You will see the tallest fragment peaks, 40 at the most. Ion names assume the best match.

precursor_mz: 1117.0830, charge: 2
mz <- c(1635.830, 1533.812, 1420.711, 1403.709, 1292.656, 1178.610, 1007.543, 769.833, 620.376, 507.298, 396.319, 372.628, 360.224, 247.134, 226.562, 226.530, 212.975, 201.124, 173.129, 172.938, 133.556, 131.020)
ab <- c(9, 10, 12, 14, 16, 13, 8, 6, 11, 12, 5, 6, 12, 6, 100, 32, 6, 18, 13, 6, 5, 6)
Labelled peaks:
mz,ion
360.224,y3 +NVK
507.298,y4 +F
620.376,y5 +I
1007.543,y9
1178.610,y11 +GN
1292.656,y12 +N
1420.711,y13 +Q
1533.812,y14 +L
201.124,b2 +TV
1403.709,y13-NH3
173.129,a2
Candidate sequences:
#1 TVVNGQTLQNGNTSAQIFNVK (probable)
Molecular formula: C95H157N29O33
Precursor mass error: +0.7 ppm
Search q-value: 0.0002
Protein: Fumarylacetoacetase-like C-terminal domain-containing protein (FOMPIDRAFT_1024504, S8E5Y2)
Location: 217-237
Order taken from the database: T1-V2, V3-T7, G11-N12, T13-Q16, N19-K21

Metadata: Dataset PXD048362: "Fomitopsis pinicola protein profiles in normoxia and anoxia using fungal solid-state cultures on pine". organism=Fomitopsis pinicola. The proteins were cleaved with trypsin. Instrument = Orbitrap Exploris 480.